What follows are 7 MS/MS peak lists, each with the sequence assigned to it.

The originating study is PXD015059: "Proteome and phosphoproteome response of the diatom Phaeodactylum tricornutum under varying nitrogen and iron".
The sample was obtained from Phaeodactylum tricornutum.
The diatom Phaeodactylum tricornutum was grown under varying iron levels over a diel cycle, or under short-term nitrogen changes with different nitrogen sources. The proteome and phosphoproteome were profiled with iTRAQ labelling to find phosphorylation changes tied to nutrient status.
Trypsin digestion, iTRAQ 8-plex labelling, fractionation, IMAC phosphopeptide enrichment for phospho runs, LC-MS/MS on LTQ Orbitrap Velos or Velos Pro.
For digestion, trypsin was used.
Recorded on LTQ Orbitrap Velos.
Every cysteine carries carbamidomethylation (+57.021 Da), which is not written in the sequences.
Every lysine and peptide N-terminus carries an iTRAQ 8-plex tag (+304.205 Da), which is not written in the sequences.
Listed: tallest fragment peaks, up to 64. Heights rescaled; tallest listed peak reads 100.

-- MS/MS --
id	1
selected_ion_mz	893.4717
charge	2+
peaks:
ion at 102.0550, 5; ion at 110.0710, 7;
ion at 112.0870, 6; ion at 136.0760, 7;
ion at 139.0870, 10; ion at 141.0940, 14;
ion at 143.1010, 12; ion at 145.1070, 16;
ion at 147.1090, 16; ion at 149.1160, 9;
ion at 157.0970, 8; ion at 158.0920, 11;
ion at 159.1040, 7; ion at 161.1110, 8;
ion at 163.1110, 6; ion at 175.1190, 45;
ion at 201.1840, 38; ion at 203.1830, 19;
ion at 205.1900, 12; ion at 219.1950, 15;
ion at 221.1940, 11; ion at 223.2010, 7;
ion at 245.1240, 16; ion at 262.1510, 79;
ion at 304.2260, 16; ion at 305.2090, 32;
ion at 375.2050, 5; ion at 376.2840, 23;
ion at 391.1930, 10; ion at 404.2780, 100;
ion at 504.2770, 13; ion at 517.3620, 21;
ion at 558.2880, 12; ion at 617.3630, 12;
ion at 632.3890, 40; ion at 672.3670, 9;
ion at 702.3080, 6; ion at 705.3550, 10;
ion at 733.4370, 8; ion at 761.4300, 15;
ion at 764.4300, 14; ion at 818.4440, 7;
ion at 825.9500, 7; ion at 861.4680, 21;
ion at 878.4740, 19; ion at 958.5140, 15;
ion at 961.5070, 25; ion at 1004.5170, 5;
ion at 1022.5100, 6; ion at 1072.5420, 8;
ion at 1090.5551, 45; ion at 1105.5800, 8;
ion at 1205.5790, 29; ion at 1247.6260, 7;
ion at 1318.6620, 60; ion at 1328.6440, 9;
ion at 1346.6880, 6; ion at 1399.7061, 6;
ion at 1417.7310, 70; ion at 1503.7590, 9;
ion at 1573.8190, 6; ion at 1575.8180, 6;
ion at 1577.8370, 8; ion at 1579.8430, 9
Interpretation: VLDEM(+15.99)NFLLESR
Certainty: 0.99
Bond coverage: 11 of 11 | From protein: Uncharacterized protein (PHATRDRAFT_49264, B7GA13) | Observed mass: 1784.929 Da
Labelled peaks: [(404.2780, "b1"), (262.1510, "y2"), (1318.6620, "y11-CH4SO"), (1090.5551, "y9-CH4SO"), (175.1190, "y1"), (632.3890, "b3"), (1205.5790, "y10-CH4SO"), (961.5070, "y8-CH4SO"), (376.2840, "a1"), (517.3620, "b2"), (861.4680, "p-CH4SO 2+"), (878.4740, "y7"), (245.1240, "y2-NH3"), (761.4300, "b4"), (958.5140, "b6-CH4SO"), (764.4300, "y6"), (504.2770, "y4"), (617.3630, "y5"), (158.0920, "y1-NH3"), (391.1930, "y3"), (1105.5800, "b7-CH4SO"), (733.4370, "a4"), (112.0870, "Imm-R-NH3"), (1022.5100, "b6"), (102.0550, "Imm-E"), (375.2050, "internal NFL")]

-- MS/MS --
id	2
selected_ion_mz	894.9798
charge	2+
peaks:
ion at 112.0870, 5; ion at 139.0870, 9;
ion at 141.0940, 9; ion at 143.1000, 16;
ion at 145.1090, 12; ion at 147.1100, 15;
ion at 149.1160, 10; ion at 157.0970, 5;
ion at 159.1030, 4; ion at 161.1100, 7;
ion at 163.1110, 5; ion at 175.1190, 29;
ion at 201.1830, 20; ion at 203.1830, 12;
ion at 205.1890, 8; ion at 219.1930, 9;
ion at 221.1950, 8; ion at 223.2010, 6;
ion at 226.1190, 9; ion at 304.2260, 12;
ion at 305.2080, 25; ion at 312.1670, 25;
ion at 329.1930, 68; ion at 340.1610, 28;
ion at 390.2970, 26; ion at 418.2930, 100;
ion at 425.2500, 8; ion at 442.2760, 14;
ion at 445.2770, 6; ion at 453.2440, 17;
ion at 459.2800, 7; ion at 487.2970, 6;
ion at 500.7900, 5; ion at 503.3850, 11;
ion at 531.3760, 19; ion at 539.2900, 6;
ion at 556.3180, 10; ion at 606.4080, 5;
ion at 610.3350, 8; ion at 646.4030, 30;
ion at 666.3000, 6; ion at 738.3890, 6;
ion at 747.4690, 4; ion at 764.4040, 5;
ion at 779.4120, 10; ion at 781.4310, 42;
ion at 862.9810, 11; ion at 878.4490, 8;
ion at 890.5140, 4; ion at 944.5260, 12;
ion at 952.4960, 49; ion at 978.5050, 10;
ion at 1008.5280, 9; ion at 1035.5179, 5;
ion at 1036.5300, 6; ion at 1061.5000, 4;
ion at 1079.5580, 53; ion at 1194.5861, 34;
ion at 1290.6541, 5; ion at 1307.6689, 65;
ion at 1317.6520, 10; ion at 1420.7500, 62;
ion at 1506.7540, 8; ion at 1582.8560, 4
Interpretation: IIDTM(+15.99)NPQNIPGR
Certainty: 0.99
Bond coverage: 8 of 12 | From protein: Phospho-2-dehydro-3-deoxyheptonate aldolase (AroA, B7FRJ9) | Observed mass: 1787.945 Da
Labelled peaks: [(418.2930, "b1"), (329.1930, "y3"), (1307.6689, "y12-CH4SO"), (1079.5580, "y10-CH4SO"), (781.4310, "y7"), (1194.5861, "y11-CH4SO"), (646.4030, "b3"), (175.1190, "y1"), (340.1610, "internal NPQ"), (390.2970, "a1"), (312.1670, "y3-NH3"), (531.3760, "b2"), (453.2440, "internal PQNI"), (442.2760, "y4"), (944.5260, "b6-CH4SO"), (503.3850, "a2"), (862.9810, "p-CH4SO 2+"), (556.3180, "y5"), (978.5050, "y9-CH4SO"), (1008.5280, "b6"), (425.2500, "y4-NH3"), (878.4490, "y8-NH3"), (539.2900, "y5-NH3"), (764.4040, "y7-NH3"), (112.0870, "Imm-R-NH3")]

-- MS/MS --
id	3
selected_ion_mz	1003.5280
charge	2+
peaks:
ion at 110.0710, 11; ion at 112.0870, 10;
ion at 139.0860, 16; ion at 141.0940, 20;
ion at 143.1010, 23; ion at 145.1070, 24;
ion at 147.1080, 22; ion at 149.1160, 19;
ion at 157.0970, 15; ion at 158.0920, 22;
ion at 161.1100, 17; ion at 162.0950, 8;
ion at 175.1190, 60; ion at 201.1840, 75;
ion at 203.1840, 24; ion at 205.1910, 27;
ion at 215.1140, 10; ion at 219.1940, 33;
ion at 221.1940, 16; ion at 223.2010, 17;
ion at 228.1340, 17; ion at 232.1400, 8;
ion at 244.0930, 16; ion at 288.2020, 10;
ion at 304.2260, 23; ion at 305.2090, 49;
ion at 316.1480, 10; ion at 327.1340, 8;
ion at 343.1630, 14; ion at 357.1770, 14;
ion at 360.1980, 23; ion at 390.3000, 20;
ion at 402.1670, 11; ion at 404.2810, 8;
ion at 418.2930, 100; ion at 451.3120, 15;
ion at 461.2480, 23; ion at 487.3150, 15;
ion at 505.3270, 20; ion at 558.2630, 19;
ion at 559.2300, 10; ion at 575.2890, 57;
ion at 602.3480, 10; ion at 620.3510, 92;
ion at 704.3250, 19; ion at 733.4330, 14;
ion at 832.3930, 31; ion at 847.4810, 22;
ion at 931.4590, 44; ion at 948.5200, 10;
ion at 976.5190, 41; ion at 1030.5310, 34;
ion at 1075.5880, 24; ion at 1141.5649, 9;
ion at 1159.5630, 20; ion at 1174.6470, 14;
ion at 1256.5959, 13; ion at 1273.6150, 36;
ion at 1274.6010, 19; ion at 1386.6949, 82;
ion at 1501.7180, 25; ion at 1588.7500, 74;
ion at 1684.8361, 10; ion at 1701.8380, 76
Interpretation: LSDLNEVVQENTGAGR
Certainty: 0.99
Bond coverage: 14 of 15 | From protein: Tic22-like protein (PTTT1_LOCUS9212, A0A8J9T7E1) | Observed mass: 2005.041 Da
Labelled peaks: [(418.2930, "b1"), (620.3510, "b3"), (1386.6949, "y13"), (1588.7500, "y15"), (175.1190, "y1"), (575.2890, "y6"), (305.2090, "cleaved tag"), (931.4590, "y9"), (976.5190, "b6"), (1273.6150, "y12"), (1030.5310, "y10"), (832.3930, "y8"), (1501.7180, "y14"), (1075.5880, "b7"), (461.2480, "y5"), (360.1980, "y4"), (847.4810, "b5"), (158.0920, "y1-NH3"), (505.3270, "b2"), (1159.5630, "y11"), (390.3000, "a1"), (558.2630, "y6-NH3"), (704.3250, "y7"), (228.1340, "internal LN"), (244.0930, "internal NE"), (487.3150, "b2-H2O"), (343.1630, "internal DLN"), (357.1770, "internal LNE"), (1174.6470, "b8"), (733.4330, "b4"), (1256.5959, "y12-NH3"), (215.1140, "y2-NH3"), (602.3480, "b3-H2O"), (112.0870, "Imm-R-NH3"), (316.1480, "internal SDL"), (1141.5649, "y11-H2O"), (232.1400, "y2")]

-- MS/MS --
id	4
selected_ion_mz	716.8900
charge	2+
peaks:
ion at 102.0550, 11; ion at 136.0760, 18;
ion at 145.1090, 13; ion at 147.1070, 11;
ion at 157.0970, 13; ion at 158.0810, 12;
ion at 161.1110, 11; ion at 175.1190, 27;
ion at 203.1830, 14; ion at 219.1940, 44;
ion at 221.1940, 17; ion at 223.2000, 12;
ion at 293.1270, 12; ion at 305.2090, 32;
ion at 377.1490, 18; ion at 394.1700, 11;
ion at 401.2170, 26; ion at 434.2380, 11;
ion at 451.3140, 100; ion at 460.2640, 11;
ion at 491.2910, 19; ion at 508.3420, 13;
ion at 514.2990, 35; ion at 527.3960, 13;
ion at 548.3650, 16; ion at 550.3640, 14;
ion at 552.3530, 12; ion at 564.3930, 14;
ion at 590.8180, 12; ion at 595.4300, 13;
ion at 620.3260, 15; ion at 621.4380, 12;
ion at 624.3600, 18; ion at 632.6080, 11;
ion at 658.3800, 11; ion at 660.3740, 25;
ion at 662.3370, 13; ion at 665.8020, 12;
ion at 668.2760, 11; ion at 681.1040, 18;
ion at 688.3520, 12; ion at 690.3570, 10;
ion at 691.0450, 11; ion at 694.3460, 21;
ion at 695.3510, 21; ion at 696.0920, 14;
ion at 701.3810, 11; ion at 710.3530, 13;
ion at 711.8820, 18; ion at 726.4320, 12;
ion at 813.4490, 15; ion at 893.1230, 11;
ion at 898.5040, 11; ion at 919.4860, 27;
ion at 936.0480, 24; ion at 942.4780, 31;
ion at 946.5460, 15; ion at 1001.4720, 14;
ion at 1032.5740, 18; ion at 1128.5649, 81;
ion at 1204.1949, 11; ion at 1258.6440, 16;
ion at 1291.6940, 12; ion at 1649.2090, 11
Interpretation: WEGLEIPER
Certainty: 0.95
Bond coverage: 5 of 8 | From protein: beta-N-acetylhexosaminidase (PTTT1_LOCUS55519, A0A8J9X965) | Observed mass: 1431.765 Da
Labelled peaks: [(514.2990, "y4"), (942.4780, "y8"), (919.4860, "b5"), (175.1190, "y1"), (401.2170, "y3"), (491.2910, "b1"), (1032.5740, "b6"), (1258.6440, "b8"), (620.3260, "b2"), (813.4490, "y7"), (102.0550, "Imm-E")]

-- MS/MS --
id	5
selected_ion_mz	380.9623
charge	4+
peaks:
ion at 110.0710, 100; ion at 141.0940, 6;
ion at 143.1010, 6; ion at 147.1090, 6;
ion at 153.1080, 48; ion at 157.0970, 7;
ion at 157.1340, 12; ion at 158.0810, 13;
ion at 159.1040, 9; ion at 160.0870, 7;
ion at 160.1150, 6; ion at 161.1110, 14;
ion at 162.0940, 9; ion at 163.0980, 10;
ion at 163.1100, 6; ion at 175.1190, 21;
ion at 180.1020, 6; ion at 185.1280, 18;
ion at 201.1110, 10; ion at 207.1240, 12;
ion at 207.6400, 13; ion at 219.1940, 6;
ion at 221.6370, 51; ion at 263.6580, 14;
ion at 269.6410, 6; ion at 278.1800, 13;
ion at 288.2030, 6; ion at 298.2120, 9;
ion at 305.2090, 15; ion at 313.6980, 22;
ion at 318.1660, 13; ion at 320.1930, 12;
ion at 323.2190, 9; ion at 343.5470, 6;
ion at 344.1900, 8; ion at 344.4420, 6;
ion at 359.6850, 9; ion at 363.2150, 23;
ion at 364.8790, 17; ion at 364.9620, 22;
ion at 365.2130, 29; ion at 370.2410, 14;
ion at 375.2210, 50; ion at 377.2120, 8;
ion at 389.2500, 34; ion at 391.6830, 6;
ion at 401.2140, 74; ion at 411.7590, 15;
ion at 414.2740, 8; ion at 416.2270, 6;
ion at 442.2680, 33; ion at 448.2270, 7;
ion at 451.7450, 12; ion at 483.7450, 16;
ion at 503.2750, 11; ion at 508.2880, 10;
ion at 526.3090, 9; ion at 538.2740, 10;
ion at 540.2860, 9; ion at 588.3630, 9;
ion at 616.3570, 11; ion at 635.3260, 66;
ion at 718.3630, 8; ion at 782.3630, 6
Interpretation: HLALM(+15.99)PHPER
Certainty: 0.99
Bond coverage: 8 of 9 | From protein: phosphoribosylformylglycinamidine synthase (PHATRDRAFT_17772, B7FQE5) | Observed mass: 1519.820 Da
Labelled peaks: [(110.0710, "Imm-H"), (401.2140, "y3"), (635.3260, "y5"), (221.6370, "b1 2+"), (442.2680, "b1"), (365.2130, "p-CH4SO 4+ M+1"), (313.6980, "b3 2+"), (364.9620, "p-CH4SO 4+"), (175.1190, "y1"), (185.1280, "internal LA"), (483.7450, "y8 2+"), (370.2410, "b4 2+"), (318.1660, "y5 2+"), (278.1800, "b2 2+"), (451.7450, "y8-CH4SO 2+"), (157.1340, "internal LA-CO"), (201.1110, "y3 2+"), (508.2880, "y9-CH4SO 2+"), (538.2740, "y4"), (540.2860, "y9 2+"), (359.6850, "y6-CH4SO 2+"), (298.2120, "internal LAL"), (414.2740, "a1"), (718.3630, "y6-CH4SO"), (448.2270, "y7 2+"), (782.3630, "y6"), (269.6410, "y4 2+"), (391.6830, "y6 2+"), (416.2270, "y7-CH4SO 2+")]

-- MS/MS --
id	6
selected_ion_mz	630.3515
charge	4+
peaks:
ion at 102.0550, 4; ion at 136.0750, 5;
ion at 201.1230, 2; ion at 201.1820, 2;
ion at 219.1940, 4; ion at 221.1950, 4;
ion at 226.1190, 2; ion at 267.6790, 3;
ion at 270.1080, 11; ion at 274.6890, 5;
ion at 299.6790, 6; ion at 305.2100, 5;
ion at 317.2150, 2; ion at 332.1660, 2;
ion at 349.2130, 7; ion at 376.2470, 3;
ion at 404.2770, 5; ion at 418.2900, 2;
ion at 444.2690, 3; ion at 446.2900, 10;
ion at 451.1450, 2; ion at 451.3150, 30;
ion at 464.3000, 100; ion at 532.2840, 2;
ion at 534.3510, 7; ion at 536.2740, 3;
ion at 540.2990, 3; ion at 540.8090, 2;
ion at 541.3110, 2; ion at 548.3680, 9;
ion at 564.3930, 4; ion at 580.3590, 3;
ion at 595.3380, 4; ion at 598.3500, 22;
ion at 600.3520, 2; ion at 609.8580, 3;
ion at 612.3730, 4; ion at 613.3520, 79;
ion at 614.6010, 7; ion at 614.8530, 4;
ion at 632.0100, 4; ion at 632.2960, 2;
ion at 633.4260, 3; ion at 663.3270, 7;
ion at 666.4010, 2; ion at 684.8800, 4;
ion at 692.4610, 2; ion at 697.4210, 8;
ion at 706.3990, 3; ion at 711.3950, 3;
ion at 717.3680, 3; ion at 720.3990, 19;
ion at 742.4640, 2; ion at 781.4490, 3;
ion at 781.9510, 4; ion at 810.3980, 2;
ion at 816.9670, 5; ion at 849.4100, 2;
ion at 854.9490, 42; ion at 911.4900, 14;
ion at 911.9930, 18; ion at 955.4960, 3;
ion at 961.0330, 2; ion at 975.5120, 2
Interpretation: VVGVDRFGFSAPGDIVM(+15.99)K
Certainty: 0.90
Bond coverage: 7 of 17 | From protein: Transketolase (PTTT1_LOCUS46362, A0A8J9SVE5) | Observed mass: 2517.377 Da
Labelled peaks: [(854.9490, "b14 2+"), (451.3150, "y1"), (598.3500, "y2"), (720.3990, "b11 2+"), (911.9930, "b15 2+ M+1"), (911.4900, "b15 2+"), (270.1080, "internal PGD"), (697.4210, "y3"), (534.3510, "y2-CH4SO"), (349.2130, "y3 2+"), (299.6790, "y2 2+"), (305.2100, "cleaved tag"), (404.2770, "b1"), (684.8800, "b10 2+"), (540.2990, "y7 2+"), (267.6790, "y2-CH4SO 2+"), (711.3950, "b11-H2O 2+"), (961.0330, "b16 2+"), (317.2150, "y3-CH4SO 2+"), (226.1190, "internal APG")]

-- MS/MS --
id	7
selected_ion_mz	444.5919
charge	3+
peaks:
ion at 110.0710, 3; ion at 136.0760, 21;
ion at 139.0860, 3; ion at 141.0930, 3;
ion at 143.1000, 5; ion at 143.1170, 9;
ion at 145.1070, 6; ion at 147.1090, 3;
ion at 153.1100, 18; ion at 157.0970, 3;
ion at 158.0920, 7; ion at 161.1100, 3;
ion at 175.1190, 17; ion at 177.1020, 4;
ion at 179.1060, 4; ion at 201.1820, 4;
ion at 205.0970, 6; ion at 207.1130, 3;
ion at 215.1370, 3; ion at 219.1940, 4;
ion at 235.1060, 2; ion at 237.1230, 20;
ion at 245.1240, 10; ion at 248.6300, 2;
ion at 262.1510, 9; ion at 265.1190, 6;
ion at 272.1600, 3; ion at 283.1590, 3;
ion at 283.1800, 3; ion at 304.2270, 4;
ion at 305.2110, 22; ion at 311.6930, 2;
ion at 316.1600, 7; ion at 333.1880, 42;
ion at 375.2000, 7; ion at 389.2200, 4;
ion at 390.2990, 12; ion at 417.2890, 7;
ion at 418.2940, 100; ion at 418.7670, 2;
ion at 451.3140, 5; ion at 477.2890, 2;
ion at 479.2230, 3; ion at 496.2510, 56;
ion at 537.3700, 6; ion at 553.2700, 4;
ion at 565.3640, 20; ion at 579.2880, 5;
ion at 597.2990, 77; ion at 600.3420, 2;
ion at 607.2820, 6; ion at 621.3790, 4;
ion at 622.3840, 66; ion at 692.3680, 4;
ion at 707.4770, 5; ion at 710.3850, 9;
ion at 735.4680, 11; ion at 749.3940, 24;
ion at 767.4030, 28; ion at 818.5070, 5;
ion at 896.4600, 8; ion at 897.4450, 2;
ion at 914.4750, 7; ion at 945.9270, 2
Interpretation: LFGLTYASR
Certainty: 0.99
Bond coverage: 8 of 8 | From protein: Uncharacterized protein (PTTT1_LOCUS11819, A0A8J9S1M2) | Observed mass: 1330.754 Da
Labelled peaks: [(418.2940, "b1"), (597.2990, "y5"), (622.3840, "b3"), (496.2510, "y4"), (333.1880, "y3"), (767.4030, "y7"), (749.3940, "y7-H2O"), (305.2110, "cleaved tag"), (136.0760, "Imm-Y"), (237.1230, "internal TY-CO"), (565.3640, "b2"), (175.1190, "y1"), (390.2990, "a1"), (735.4680, "b4"), (245.1240, "y2-NH3"), (262.1510, "y2"), (710.3850, "y6"), (896.4600, "y8-H2O"), (316.1600, "y3-NH3"), (914.4750, "y8"), (158.0920, "y1-NH3"), (375.2000, "y7-H2O 2+"), (537.3700, "a2"), (205.0970, "internal FG"), (265.1190, "internal TY"), (707.4770, "a4"), (579.2880, "y5-H2O"), (818.5070, "b5-H2O"), (692.3680, "y6-H2O"), (177.1020, "internal FG-CO"), (215.1370, "internal LT"), (479.2230, "y4-NH3"), (272.1600, "internal GLT"), (207.1130, "internal YA-CO"), (248.6300, "y4 2+"), (897.4450, "y8-NH3"), (235.1060, "internal YA")]